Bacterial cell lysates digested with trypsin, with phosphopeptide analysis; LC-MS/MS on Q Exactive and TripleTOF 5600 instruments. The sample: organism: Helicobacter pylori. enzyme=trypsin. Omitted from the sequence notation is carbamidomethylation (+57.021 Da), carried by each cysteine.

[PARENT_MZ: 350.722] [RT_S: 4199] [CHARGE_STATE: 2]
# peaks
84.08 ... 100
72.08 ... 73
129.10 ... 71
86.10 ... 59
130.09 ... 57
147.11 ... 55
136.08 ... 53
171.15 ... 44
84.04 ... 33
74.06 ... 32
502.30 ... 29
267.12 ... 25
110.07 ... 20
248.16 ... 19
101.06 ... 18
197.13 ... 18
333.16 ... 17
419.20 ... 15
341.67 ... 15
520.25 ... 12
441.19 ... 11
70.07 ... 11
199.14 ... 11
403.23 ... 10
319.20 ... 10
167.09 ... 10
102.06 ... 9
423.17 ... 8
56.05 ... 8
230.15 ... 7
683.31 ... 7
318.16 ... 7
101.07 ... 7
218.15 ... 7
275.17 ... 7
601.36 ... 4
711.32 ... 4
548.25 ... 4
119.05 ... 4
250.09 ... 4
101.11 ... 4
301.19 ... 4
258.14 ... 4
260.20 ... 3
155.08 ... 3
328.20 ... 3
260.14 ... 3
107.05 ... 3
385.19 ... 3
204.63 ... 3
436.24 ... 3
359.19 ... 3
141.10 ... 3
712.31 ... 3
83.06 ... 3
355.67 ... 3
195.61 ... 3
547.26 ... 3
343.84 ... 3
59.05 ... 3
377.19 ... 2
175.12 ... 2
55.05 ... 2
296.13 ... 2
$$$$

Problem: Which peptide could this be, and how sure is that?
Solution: VVVGAGAK
Confidence in the match: almost certain, 99%

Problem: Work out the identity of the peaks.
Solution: V immonium 72.08, K-NH3 immonium 84.08, K immonium 101.11, y1-H2O 129.10, y1-NH3 130.09, y1 147.11, a2 171.15, b2 199.14, y2 218.15, y3-NH3 258.14, y3 275.17, y7²⁺ 301.19, y4-H2O 328.20, y5 403.23, y6 502.30, y7 601.36

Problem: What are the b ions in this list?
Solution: b2.